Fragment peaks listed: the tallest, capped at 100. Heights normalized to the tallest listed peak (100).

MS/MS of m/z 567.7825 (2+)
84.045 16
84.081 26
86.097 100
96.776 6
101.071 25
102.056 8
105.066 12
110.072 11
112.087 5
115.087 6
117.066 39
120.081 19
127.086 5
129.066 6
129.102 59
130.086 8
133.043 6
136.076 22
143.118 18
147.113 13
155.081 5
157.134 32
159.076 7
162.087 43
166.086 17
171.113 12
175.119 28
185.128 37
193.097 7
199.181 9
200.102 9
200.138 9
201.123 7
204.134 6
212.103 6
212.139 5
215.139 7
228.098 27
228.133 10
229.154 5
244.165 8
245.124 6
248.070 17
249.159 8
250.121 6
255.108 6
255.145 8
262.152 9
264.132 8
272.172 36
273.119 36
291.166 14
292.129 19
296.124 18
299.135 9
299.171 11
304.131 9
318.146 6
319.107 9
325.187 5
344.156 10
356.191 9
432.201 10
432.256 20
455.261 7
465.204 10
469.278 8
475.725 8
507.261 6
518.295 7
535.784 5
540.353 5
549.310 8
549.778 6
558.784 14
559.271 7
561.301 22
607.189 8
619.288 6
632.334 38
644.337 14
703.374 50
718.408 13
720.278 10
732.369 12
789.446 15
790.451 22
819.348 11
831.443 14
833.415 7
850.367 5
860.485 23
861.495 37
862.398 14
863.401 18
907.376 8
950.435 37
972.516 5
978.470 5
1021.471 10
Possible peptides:
1) LASC(cam)AAEGLSR: 0.99
Molecular formula: C45H79N15O17S; Precursor mass error: +0.5 ppm; Share of listed intensity explained: 33%; Precursor neutral mass: 1133.550 Da
Fragment assignments: {"Imm-E-H2O": 84.045, "Imm-L/I": 86.097, "Imm-E": 102.056, "Imm-R-NH3": 112.087, "Imm-C(cam)": 133.043, "a2": 157.134, "y1": 175.119, "b2": 185.128, "a3": 244.165, "y2-NH3": 245.124, "y2": 262.152, "internal ASC(cam)": 319.107, "y8^2": 432.201, "y4": 432.256, "y9^2": 475.725, "prec-H2O^2": 558.784, "prec-NH3^2": 559.271, "y5": 561.301, "y6": 632.334, "y7": 703.374, "y8": 863.401, "y9": 950.435, "y10": 1021.471}

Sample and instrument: Recorded for this sample: organism: Synechococcus; treatment: cyanophage infection. The digesting enzyme was trypsin. Precursors were fragmented using HCD; instrument: Q Exactive.